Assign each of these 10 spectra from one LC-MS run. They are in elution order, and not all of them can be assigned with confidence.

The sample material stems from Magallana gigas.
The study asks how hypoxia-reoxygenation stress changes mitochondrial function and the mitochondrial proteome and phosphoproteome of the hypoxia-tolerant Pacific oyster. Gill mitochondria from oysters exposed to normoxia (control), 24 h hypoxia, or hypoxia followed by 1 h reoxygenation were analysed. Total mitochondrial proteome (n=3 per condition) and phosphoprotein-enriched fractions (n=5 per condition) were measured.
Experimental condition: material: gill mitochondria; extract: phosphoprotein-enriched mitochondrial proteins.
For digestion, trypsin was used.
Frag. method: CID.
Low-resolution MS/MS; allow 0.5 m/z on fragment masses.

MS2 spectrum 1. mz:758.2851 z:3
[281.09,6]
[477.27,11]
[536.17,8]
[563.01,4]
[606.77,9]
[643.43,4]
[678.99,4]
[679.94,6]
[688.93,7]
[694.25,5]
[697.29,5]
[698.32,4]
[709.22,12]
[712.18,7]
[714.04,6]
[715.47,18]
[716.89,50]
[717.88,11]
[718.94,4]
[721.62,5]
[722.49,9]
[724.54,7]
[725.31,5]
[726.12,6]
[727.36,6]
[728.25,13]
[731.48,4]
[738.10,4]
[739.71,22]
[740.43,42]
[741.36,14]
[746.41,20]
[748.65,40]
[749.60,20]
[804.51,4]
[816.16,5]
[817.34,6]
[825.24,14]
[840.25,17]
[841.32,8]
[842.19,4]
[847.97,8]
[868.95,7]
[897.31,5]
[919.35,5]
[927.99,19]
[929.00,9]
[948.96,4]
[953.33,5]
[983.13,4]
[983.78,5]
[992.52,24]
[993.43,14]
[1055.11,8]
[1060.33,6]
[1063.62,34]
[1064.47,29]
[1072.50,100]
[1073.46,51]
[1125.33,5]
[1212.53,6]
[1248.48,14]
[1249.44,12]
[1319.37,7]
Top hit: KC(cam)EC(cam)FDGYSGDKC(cam)EC(cam)NDK via the M+1 peak
Confidence: 0.99
Modifications: carbamidomethylation on C2, carbamidomethylation on C4, carbamidomethylation on C13 and carbamidomethylation on C15
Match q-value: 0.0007
Observed mass: 2271.833 Da (M+1 peak)
What each peak is: y4 at 536.17 | y10^2 at 606.77 | a5 at 697.29 | b12-18^2 or y17^3 at 715.47 | y12^2 at 716.89 | b12^2 at 724.54 | b13^2 at 804.51 | y6 at 825.24 | b6 at 840.25 | b6 13C at 841.32 | y14^2 at 847.97 | b14^2 at 868.95 | b7 at 897.31 | y15^2 at 927.99 | b15^2 at 948.96 | y7 at 953.33 | y16^2 at 992.52 | b8 at 1060.33 | b17^2 at 1063.62 | y17^2 at 1072.50 | y9 at 1125.33 | y10 at 1212.53 | b11 at 1319.37

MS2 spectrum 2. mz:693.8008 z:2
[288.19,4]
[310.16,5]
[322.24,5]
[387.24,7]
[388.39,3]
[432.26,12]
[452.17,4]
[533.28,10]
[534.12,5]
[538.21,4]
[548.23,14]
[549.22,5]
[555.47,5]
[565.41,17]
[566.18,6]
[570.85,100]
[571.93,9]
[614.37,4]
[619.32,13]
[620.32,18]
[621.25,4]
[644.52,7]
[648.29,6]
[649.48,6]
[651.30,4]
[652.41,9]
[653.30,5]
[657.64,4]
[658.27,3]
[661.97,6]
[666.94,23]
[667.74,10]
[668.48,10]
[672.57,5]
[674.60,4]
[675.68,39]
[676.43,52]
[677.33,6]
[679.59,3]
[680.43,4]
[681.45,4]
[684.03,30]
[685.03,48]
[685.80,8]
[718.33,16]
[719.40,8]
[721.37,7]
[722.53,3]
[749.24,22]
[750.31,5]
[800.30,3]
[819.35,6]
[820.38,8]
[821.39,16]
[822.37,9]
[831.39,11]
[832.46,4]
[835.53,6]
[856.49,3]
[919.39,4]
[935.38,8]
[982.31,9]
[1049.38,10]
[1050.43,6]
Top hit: C(pam)YNNMAAC(cam)QLK
Confidence: 0.70
Observed mass: 1385.587 Da
What each peak is: b3 at 452.17 | a4 at 538.21 | y4 at 548.23 | b4 at 566.18 | y5 at 619.32 | precursor-18^2 at 685.03 | y7 at 821.39 | y7 13C at 822.37 | y8 at 935.38 | b8-17 at 982.31 | y9 at 1049.38 | y9 13C at 1050.43

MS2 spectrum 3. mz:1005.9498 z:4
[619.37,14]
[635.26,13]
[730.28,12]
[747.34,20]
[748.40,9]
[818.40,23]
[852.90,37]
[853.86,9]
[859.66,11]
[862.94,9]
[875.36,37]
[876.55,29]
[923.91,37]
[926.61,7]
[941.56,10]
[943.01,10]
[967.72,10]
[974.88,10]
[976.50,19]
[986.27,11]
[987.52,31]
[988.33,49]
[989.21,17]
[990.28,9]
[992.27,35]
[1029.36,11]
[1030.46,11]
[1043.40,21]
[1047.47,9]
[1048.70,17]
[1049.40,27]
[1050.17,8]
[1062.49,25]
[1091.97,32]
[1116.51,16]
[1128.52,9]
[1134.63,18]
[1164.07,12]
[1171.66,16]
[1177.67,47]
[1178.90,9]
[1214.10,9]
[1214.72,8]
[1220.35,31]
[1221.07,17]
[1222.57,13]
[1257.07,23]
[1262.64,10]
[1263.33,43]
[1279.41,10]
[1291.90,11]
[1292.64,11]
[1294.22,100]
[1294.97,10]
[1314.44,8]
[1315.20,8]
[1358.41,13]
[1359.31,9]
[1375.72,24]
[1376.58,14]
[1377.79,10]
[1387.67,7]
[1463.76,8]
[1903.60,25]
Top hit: DEGKNENLEESKQSEEPADEANIASEEATGAQEQQSK via the M+1 peak
Confidence: 0.85
Modifications: none
Observed mass: 4019.770 Da (M+1 peak)
What each peak is: y5 at 619.37 | y6-17 at 730.28 | y6 at 747.34 | y6 13C at 748.40 | y7 at 818.40 | b15^2 at 859.66 | y8 at 875.36 | b16^2 at 923.91 | y9 at 976.50 | b9 at 1029.36 | y10 at 1047.47 | b29^3 at 1049.40 | b31^3 at 1091.97 | b32^3 at 1134.63 | b33^3 at 1177.67 | b34^3 at 1220.35 | b22^2 at 1222.57 | b35^3 at 1263.33 | b23^2 at 1279.41 | b24^2 at 1314.44 | b25^2 at 1358.41 | y14 at 1463.76

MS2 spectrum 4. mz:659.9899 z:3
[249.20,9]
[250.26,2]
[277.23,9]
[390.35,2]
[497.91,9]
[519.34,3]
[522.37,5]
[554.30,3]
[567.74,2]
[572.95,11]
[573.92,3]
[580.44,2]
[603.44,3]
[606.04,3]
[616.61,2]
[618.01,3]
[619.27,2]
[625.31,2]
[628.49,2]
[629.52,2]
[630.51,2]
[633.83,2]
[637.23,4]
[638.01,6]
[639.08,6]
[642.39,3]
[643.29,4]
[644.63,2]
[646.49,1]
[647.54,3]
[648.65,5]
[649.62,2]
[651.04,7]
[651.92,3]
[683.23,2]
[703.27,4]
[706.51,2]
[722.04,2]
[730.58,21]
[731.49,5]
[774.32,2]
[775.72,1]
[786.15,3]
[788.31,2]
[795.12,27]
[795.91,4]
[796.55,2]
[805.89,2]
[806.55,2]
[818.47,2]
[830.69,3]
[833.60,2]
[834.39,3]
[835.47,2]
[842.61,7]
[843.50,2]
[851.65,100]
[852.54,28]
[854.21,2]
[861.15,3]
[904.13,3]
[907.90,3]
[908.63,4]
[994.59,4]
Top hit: YLLEWETPKN(deam)GGADIDR
Confidence: 0.95
Modifications: deamidation on N10
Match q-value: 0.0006
Observed mass: 1976.948 Da
What each peak is: a2 at 249.20 | b2 at 277.23 | b4 at 519.34 | y10^2 at 522.37 | y11^2 at 572.95 | y12^2 at 637.23 | y7 at 703.27 | y13^2 at 730.58 | y14^2 at 795.12 | b6 at 834.39 | b6 13C at 835.47 | y15^2 at 851.65 | y16^2 at 907.90

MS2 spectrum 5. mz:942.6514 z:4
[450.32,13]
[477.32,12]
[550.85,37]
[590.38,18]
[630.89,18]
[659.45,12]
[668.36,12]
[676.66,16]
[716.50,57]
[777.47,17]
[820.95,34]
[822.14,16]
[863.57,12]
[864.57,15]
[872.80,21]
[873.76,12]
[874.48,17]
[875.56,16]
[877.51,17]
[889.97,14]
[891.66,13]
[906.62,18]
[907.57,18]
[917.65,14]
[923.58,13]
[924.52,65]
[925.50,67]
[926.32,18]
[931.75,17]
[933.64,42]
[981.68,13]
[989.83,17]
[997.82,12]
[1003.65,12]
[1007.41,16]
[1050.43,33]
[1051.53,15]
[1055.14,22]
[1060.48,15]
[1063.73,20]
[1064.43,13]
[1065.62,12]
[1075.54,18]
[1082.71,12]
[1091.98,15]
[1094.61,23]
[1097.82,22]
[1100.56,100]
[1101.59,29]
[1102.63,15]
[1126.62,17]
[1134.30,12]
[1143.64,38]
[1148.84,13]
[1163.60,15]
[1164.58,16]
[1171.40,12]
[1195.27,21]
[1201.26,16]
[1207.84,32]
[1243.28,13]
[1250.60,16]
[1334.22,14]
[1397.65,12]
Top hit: TTLC(cam)STLNC(cam)GSSAQC(cam)NEEIGC(cam)YC(cam)PEGNILTDNK via the M+1 peak
Confidence: 0.95
Modifications: carbamidomethylation on C4, carbamidomethylation on C9, carbamidomethylation on C15, carbamidomethylation on C21 and carbamidomethylation on C23
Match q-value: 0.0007
Taxon: Magallana gigas
Observed mass: 3766.576 Da (M+1 peak)
What each peak is: y4 at 477.32 | y10^2 at 550.85 | y5 at 590.38 | y11^2 at 630.89 | b7 at 777.47 | y14^2 at 820.95 | y8 at 874.48 | y15^2 at 877.51 | y9 at 1003.65 | b18^2 at 1007.41 | y18^2 at 1063.73 | y10 at 1100.56 | y10 13C at 1101.59 | y19^2 at 1143.64 | b21-18^2 at 1163.60 | y20^2 at 1207.84 | y21^2 at 1243.28 | b23^2 at 1334.22

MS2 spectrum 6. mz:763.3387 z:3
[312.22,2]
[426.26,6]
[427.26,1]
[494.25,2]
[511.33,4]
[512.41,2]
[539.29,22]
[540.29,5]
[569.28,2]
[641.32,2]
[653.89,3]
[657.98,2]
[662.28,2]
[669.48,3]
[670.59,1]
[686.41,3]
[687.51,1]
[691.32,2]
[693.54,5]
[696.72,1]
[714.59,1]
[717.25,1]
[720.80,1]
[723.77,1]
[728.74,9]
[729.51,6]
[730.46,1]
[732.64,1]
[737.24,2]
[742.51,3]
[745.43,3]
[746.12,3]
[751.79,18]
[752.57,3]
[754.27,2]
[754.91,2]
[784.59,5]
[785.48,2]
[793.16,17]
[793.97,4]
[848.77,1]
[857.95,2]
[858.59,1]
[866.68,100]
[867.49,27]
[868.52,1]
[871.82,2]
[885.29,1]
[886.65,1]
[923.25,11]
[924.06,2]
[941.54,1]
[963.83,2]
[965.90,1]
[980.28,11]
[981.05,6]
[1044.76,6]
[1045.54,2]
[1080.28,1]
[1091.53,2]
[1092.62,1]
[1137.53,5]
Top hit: EAENIFQAAEEC(pam)YGEKEEK
Confidence: 0.65
Observed mass: 2286.994 Da
What each peak is: b4-18 at 426.26 | b4-18 13C at 427.26 | b5-18 at 539.29 | y16^3 at 653.89 | y10^2 at 657.98 | b6-18 at 686.41 | b6-18 13C at 687.51 | y11^2 at 693.54 | y12^2 at 728.74 | y13^2 at 793.16 | y14^2 at 866.68 | y15^2 at 923.25 | y16^2 at 980.28 | y17^2 at 1044.76

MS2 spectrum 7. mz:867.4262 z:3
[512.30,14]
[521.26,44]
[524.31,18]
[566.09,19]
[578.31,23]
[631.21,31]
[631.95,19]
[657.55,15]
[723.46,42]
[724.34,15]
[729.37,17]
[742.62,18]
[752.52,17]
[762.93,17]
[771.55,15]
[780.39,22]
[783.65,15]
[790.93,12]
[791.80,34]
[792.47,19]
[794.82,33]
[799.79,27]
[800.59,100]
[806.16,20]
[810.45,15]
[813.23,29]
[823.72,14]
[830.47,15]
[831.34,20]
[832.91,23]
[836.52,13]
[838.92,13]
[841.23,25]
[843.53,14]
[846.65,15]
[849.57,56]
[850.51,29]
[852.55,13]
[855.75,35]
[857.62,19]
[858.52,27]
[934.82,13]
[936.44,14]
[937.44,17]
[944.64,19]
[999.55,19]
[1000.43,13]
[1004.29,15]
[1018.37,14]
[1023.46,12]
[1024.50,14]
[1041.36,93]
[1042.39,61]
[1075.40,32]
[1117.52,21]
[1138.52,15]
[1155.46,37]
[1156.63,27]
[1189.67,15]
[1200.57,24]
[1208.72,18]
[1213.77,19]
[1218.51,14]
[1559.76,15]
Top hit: ALPNQSTYELTNLNPNTYYEVR
Confidence: 0.99
Modifications: none
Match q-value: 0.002
Observed mass: 2599.257 Da
What each peak is: y8^2 at 521.26 | b5 at 524.31 | y4 at 566.09 | y9^2 at 578.31 | b13^2 at 723.46 | y5 at 729.37 | y12^2 at 742.62 | b14-18^2 at 771.55 | b14^2 at 780.39 | y6-17 at 813.23 | y6 at 830.47 | b9 at 1004.29 | b18^2 at 1018.37 | y8-18 at 1023.46 | y8-17 at 1024.50 | y8 at 1041.36 | y8 13C at 1042.39 | b10 at 1117.52 | y9-17 at 1138.52 | y9 at 1155.46 | y9 13C at 1156.63 | y20^2 at 1208.72 | b21^2 at 1213.77 | b11 at 1218.51 | b14 at 1559.76

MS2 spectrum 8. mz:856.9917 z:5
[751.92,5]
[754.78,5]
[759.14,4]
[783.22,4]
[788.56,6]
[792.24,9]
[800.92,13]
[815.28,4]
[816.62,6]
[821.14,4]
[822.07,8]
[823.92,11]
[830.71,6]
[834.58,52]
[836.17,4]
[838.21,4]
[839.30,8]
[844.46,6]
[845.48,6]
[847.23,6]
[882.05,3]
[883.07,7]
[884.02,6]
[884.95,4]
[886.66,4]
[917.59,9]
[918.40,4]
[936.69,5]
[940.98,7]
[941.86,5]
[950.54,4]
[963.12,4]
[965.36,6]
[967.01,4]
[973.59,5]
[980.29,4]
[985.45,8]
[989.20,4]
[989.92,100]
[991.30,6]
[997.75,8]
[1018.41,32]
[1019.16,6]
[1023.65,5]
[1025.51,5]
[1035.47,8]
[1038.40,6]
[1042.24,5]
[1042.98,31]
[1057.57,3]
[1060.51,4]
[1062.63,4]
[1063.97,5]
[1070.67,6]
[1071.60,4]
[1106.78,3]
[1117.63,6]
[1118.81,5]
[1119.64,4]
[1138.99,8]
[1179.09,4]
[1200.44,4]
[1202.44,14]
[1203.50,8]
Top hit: IPDPDAEKPEDWDENEPEKIVDSEATKPDGWLEDENK via the M+1 peak
Confidence: 0.85
Modifications: none
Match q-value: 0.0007
Observed mass: 4279.922 Da (M+1 peak)
What each peak is: y21^3 at 800.92 | y16^2 at 917.59 | b17^2 at 989.92 | y10 at 1202.44 | y10 13C at 1203.50

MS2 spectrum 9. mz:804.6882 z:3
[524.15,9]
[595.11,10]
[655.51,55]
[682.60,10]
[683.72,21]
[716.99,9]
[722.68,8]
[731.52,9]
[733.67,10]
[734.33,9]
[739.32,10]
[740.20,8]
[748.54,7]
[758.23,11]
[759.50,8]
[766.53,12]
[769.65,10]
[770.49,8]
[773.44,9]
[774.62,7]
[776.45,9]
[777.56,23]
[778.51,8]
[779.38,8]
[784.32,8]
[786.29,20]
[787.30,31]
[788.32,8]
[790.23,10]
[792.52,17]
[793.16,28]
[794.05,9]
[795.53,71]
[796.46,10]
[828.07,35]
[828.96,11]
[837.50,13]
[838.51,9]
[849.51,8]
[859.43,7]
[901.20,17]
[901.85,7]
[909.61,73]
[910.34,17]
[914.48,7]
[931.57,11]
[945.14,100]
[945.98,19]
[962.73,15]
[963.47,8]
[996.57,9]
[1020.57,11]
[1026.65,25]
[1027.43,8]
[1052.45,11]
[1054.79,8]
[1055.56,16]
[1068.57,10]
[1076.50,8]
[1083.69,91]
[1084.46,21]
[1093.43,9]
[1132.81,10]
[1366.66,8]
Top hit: DMGGYAYTSDFTHAVIDNLQH(cam)
Confidence: 0.25
Alternative assignments: DMGGYAYTSD(cam)FTHAVIDNLQH, probability 0.20; DMGGYAYTSDFTH(cam)AVIDNLQH, probability 0.15; DMGGYAYTSDFTHAVID(cam)NLQH, probability 0.10
Observed mass: 2411.043 Da
What each peak is, assuming the first: b5 at 524.15 | b6 at 595.11 | b12^2 at 655.51 | b7 at 758.23 | b14^2 at 759.50 | y20^3 at 766.53 | y13^2 at 777.56 | y14^2 at 828.07 | b8 at 859.43 | y15^2 at 909.61 | y16^2 at 945.14 | y17^2 at 1026.65 | y19^2 at 1083.69

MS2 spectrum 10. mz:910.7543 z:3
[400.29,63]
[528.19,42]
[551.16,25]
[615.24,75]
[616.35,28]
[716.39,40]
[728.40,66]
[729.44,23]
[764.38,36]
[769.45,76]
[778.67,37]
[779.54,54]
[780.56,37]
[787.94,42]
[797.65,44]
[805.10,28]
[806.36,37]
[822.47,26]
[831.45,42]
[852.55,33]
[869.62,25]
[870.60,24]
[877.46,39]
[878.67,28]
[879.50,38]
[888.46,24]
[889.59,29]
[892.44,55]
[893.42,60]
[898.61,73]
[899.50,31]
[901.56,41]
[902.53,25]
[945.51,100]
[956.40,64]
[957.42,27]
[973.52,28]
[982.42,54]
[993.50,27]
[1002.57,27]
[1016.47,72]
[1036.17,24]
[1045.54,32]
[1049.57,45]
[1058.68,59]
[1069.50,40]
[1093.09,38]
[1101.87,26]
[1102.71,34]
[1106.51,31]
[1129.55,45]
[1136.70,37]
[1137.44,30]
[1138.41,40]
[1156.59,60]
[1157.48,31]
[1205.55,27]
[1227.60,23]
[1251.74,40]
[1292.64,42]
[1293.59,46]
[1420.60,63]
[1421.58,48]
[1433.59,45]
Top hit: EVGAGEKPENDDFN(deam)ASLDILSSFM(ox)K
Confidence: 0.50
Alternative assignments: EVGAGEKPEN(deam)DDFNASLDILSSFM(ox)K, probability 0.30
Observed mass: 2729.241 Da
What each peak is, assuming the first: y4 at 528.19 | y5 at 615.24 | y5 13C at 616.35 | y6 at 728.40 | y6 13C at 729.44 | b15^2 at 787.94 | b16-18^2 at 822.47 | b16^2 at 831.45 | b18^2 at 945.51 | y8 at 956.40 | y8 13C at 957.42 | y17^2 at 982.42 | b20^2 at 1058.68 | y9 at 1069.50 | b21^2 at 1101.87 | y10 at 1156.59 | y10 13C at 1157.48 | y11 at 1227.60 | y23^2 at 1251.74 | b24^2 at 1292.64